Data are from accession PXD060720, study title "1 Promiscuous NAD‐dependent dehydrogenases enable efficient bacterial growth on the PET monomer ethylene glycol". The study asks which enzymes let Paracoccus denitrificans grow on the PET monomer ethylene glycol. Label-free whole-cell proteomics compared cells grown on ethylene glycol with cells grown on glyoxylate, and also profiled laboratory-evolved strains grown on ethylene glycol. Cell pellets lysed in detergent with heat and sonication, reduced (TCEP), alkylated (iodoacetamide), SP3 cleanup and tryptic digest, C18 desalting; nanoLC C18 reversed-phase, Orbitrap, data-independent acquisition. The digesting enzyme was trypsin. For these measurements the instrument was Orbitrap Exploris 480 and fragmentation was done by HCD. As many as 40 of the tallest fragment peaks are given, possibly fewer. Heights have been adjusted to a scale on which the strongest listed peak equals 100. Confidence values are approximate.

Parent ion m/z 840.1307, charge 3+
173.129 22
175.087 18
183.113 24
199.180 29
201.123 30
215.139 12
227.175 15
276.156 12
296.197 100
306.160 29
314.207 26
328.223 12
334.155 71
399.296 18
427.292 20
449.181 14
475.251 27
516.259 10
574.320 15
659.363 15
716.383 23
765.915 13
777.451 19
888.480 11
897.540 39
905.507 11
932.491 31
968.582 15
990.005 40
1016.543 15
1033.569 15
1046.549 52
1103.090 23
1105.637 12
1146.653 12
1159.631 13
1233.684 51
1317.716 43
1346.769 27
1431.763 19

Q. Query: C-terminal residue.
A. Lysine (K).

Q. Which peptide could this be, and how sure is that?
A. VTLILDWFVNPDHAPIIVAQEK, 0.99

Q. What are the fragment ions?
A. 173.129 (a2), 183.113 (b2-H2O), 199.180 (int(LI-CO)), 201.123 (b2), 215.139 (int(TL)), 227.175 (int(LI)), 276.156 (y2), 296.197 (b3-H2O), 314.207 (b3), 328.223 (int(TLI)), 399.296 (a4), 427.292 (b4), 449.181 (int(DWF)), 475.251 (y4), 574.320 (y5), 659.363 (y12(2+)), 716.383 (y13(2+)), 765.915 (y14(2+)), 897.540 (y8), 932.491 (y16(2+)), 968.582 (y9), 990.005 (y17(2+)), 1046.549 (y18(2+)), 1103.090 (y19(2+)), 1105.637 (y10), 1159.631 (y20(2+)), 1317.716 (y12), 1431.763 (y13)
Probable co-eluting peptide: FWISLQQGVDFVLK, charge 2, m/z 840.46; its peaks: 334.155 (b2), 777.451 (y7), 905.507 (y8), 1033.569 (y9), 1146.653 (y10), 1233.684 (y11), 1346.769 (y12)